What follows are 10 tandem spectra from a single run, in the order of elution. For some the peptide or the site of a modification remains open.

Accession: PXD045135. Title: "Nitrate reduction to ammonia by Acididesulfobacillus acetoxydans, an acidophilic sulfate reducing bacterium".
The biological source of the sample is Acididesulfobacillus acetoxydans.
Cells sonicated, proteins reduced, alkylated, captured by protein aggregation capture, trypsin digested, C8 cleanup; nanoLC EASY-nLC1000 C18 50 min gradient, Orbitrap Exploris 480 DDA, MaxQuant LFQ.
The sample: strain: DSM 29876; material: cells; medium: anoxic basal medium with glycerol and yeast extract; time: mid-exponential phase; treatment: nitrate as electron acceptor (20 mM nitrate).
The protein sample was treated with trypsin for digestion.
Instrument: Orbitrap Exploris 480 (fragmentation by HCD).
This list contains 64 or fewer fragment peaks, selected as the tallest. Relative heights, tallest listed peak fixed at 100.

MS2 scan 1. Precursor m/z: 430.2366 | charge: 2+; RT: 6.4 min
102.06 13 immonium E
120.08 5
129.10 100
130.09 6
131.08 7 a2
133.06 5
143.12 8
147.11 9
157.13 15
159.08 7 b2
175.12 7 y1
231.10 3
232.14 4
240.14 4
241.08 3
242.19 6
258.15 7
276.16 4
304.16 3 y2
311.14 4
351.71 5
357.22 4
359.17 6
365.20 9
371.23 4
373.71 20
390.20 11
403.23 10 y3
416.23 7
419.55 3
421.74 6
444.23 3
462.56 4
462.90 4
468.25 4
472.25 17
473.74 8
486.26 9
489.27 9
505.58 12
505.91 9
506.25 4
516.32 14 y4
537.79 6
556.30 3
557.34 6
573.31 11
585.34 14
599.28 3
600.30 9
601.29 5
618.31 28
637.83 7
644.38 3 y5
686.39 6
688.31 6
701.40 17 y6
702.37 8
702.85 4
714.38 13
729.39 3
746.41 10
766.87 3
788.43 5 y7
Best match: ASGQIVER (0.90)
Monoisotopic mass: 858.4559 Da | Precursor mass error: +3.2 ppm | Matched intensity: 15% | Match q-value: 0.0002 | Observed mass: 858.459 Da | Residues the ladder does not order: none
Another precursor seems to contribute: RSDLIEK, 2+, precursor 430.75. Ions: 147.11 -> y1, 276.16 -> y2, 359.17 -> b3, 472.25 -> b4, 585.34 -> b5, 714.38 -> b6

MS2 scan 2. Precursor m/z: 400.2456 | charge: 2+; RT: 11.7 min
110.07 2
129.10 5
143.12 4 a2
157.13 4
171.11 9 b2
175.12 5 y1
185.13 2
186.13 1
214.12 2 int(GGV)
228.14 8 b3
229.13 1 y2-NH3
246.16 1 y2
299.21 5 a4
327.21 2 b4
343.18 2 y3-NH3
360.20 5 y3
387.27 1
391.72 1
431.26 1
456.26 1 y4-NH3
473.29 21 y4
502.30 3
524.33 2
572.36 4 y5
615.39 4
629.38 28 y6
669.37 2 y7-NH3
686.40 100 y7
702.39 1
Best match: IGGVLNAR (0.99)
Monoisotopic mass: 798.4712 Da | Precursor mass error: +6.8 ppm | Matched intensity: 88% | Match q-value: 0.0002 | Observed mass: 798.477 Da | Residues the ladder does not order: none

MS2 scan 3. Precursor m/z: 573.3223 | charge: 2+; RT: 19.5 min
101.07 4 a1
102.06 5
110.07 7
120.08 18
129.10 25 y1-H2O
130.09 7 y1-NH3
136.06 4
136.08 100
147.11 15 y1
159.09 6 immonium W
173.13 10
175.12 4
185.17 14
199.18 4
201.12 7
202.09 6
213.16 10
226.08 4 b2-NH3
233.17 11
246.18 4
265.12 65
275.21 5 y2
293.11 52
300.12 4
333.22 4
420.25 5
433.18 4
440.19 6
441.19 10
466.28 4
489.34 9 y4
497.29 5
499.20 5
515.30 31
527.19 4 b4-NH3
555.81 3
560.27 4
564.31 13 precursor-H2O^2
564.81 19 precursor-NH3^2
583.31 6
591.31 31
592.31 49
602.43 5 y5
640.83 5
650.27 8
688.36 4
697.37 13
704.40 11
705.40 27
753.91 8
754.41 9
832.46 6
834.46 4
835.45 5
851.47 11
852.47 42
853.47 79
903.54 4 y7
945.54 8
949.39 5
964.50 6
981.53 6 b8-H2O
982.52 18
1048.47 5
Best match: QNDWLTLKK (0.90)
Monoisotopic mass: 1144.6241 Da | Precursor mass error: +5.2 ppm | Matched intensity: 14% | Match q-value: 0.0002 | Observed mass: 1144.630 Da | Residues the ladder does not order: Q1-N2, D3-W4, T6-L7
Another precursor seems to contribute: YEFIGNSSVK, 2+, precursor 572.29. Ions: 246.18 -> y2, 293.11 -> b2, 333.22 -> y3, 420.25 -> y4, 440.19 -> b3, 591.31 -> y6, 704.40 -> y7, 851.47 -> y8

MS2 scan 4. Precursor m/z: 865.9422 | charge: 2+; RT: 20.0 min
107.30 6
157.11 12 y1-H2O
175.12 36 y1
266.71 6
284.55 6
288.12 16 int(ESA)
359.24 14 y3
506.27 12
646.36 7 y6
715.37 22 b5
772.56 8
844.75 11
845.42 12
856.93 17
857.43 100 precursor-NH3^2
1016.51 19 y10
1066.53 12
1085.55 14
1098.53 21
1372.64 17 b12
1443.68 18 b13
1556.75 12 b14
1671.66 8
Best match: RIWMQPGSESAEAIR (0.90)
Monoisotopic mass: 1729.8570 Da | Precursor mass error: +7.4 ppm | Matched intensity: 67% | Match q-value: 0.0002 | Observed mass: 1729.870 Da | Residues the ladder does not order: R1-Q5, P6-E9, S10-E12

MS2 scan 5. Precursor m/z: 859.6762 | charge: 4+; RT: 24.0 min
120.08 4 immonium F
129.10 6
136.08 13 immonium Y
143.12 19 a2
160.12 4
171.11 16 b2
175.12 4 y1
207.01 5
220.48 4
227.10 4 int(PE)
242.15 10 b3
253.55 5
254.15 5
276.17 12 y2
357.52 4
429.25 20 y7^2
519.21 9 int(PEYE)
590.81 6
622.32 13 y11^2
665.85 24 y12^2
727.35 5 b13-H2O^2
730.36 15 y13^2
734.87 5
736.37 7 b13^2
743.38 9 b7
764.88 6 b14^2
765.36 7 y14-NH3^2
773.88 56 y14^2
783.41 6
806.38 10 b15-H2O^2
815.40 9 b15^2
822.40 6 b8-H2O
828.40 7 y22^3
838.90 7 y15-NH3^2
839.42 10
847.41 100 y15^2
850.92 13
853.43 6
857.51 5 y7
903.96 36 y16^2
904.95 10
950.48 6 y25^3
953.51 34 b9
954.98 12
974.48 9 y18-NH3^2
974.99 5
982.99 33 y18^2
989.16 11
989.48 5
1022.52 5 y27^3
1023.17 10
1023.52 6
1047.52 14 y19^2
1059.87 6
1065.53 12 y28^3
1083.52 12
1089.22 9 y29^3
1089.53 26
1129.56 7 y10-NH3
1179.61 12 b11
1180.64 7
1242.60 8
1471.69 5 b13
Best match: GLAETDRPLPEYEGTLFSESPSSDKRAPETR (0.99)
Monoisotopic mass: 3434.6590 Da | Precursor mass error: +4.9 ppm | Matched intensity: 75% | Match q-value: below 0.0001 | Observed mass: 3434.676 Da | Residues the ladder does not order: G1-L2, T5-D6, P8-L9, P10-E11, P21-D24, K25-E29

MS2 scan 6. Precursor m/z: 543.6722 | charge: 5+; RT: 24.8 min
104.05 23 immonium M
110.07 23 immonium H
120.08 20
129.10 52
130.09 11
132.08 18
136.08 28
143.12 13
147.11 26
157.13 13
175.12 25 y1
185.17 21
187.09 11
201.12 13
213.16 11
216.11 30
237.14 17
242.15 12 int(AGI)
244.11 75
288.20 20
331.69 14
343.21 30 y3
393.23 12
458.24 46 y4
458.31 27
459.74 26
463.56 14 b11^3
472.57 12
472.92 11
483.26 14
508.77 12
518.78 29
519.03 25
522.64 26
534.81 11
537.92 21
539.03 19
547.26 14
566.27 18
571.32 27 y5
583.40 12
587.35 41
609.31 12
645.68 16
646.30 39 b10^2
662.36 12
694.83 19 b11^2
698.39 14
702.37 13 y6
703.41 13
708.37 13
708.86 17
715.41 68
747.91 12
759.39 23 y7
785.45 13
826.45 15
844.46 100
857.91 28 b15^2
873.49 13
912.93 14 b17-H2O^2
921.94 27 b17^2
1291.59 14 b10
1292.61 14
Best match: TRIHDTEHWDPPATGAGIGMIDAPR (0.90)
Monoisotopic mass: 2713.3031 Da | Precursor mass error: +7.9 ppm | Matched intensity: 26% | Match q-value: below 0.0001 | Observed mass: 2713.325 Da | Residues the ladder does not order: T1-D10, P12-G15, A16-G17, A23-P24

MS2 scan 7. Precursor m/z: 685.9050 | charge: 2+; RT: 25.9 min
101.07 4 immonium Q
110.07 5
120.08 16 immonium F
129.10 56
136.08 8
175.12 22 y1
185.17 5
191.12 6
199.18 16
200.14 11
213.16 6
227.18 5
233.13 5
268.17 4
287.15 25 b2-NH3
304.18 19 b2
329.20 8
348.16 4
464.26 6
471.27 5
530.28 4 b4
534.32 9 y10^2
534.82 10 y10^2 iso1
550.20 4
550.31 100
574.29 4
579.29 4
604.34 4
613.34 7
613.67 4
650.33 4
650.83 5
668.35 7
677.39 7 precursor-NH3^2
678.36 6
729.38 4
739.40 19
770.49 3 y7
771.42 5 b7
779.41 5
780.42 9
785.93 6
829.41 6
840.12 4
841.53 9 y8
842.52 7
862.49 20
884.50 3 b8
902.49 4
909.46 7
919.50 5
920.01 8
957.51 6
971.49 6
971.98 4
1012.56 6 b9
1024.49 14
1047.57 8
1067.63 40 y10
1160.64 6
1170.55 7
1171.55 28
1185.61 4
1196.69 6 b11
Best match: FRPEAGILQLAR (0.99)
Monoisotopic mass: 1369.7830 Da | Precursor mass error: +9.1 ppm | Matched intensity: 28% | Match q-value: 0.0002 | Observed mass: 1369.795 Da | Residues the ladder does not order: F1-R2, P3-E4, G6-I7, L10-A11
Another precursor seems to contribute: AKFDETVDAAFR, 2+, precursor 685.34. Ions: 200.14 -> b2, 464.26 -> y4, 579.29 -> y5, 678.36 -> y6, 779.41 -> y7, 1170.55 -> y10

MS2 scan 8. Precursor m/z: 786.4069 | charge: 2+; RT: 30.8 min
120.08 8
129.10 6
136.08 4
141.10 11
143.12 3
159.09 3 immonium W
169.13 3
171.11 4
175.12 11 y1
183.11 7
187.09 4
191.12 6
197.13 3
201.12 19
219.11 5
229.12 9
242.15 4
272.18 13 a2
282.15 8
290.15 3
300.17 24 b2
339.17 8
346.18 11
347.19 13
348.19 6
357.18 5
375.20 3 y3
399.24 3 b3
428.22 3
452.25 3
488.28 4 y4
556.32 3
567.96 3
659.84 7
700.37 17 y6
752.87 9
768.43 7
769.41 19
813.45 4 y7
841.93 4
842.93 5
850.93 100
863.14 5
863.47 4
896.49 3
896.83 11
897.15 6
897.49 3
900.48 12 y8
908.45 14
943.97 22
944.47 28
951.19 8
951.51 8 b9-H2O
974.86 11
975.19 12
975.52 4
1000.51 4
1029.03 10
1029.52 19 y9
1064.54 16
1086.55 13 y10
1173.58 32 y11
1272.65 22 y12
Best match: LWVSGESLPDIAER (0.90)
Monoisotopic mass: 1570.7991 Da | Precursor mass error: +0.1 ppm | Matched intensity: 28% | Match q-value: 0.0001 | Observed mass: 1570.799 Da | Residues the ladder does not order: L1-W2, P9-D10, A12-E13

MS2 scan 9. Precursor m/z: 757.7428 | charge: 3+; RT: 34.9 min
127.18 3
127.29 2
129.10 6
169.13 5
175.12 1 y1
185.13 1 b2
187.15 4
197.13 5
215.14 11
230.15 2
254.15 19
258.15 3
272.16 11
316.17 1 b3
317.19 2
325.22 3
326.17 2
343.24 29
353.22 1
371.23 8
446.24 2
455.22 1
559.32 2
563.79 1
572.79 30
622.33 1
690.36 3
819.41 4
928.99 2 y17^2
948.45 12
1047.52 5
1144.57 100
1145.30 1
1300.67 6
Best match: IAMVPMANLGLVTPEGSWTKR (0.60) / another sequence or form (0.40)
Observed mass: 2270.207 Da
Another precursor seems to contribute: LTGVPVEEMLEAAR, 2+, precursor 757.90. Ions: 215.14 -> b2, 272.16 -> b3, 317.19 -> y3, 371.23 -> b4, 446.24 -> y4, 559.32 -> y5, 690.36 -> y6, 819.41 -> y7, 948.45 -> y8, 1047.52 -> y9, 1144.57 -> y10

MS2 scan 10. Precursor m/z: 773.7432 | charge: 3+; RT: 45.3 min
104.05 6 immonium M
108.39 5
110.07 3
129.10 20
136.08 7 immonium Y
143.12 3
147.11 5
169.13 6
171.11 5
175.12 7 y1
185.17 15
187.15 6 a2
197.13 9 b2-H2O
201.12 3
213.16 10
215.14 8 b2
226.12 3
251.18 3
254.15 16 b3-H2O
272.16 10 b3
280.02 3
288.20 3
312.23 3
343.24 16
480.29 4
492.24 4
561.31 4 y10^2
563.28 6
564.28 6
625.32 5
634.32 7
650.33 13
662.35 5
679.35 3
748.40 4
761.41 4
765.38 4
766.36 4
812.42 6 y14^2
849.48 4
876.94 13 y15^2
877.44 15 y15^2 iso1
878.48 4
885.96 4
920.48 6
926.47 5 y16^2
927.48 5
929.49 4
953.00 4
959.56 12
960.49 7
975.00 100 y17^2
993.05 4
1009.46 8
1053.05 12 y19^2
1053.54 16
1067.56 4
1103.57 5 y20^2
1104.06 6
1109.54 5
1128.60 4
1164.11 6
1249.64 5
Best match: LTGVPVEEMLEAARIYATAER (0.90)
Monoisotopic mass: 2318.1940 Da | Precursor mass error: +5.9 ppm | Matched intensity: 44% | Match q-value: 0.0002 | Observed mass: 2318.208 Da | Residues the ladder does not order: E8-E11, A12-E20
Another precursor seems to contribute: IVVAYDKTGKPITTHDLEVDGAMAAWMR, 4+, precursor 772.90. Ions: 213.16 -> b2, 312.23 -> b3, 492.24 -> y3, 563.28 -> y4, 634.32 -> y5